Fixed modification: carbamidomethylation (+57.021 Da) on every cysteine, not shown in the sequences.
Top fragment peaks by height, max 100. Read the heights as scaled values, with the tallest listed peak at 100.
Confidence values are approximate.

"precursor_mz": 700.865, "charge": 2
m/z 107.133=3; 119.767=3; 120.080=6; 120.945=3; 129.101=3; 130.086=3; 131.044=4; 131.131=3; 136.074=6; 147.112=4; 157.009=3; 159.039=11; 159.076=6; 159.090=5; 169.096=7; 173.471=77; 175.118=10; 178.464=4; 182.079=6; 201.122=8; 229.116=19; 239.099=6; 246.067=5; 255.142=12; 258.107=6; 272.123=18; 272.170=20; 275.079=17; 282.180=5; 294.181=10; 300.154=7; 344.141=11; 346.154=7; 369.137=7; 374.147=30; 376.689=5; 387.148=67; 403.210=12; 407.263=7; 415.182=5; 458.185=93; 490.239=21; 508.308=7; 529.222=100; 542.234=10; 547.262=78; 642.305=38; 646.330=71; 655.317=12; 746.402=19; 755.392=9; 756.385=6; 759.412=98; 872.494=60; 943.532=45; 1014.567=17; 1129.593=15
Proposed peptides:
1) (carb)-DLDAAILVGSMPR	90%
Modifications: carbamylation on the N-terminus
Chemical formula: C59H101N17O20S
Calculated monoisotopic mass: 1399.7130 Da
Matched intensity: 74%
Neutral mass: 1399.715 Da
Interpreted peaks: {"175.118": "y(1) +R", "272.170": "y(2) +P", "403.210": "y(3) +M", "490.239": "y(4) +S", "547.262": "y(5) +G", "646.330": "y(6) +V", "759.412": "y(7) +L", "872.494": "y(8) +I", "943.532": "y(9) +A", "1014.567": "y(10) +A", "1129.593": "y(11) +D", "159.039": "b(1) +(carb)-D", "272.123": "b(2) +L", "387.148": "b(3) +D", "458.185": "b(4) +A", "529.222": "b(5) +A", "642.305": "b(6) +I", "755.392": "b(7) +L", "255.142": "y(2)-17", "369.137": "b(3)-18", "131.044": "a(1)", "201.122": "int. LD-28", "229.116": "int. LD", "258.107": "int. DAA", "300.154": "int. LDA"}

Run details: Organism: Labeo rohita. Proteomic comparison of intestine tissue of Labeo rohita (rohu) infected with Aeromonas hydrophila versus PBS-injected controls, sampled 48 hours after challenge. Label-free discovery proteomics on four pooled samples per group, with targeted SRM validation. Recorded for this sample: material: intestine tissue; treatment: vehicle (PBS injection); time: 48 hours post infection. Proteins were digested with trypsin. Instrument: Orbitrap Fusion; fragmentation: HCD.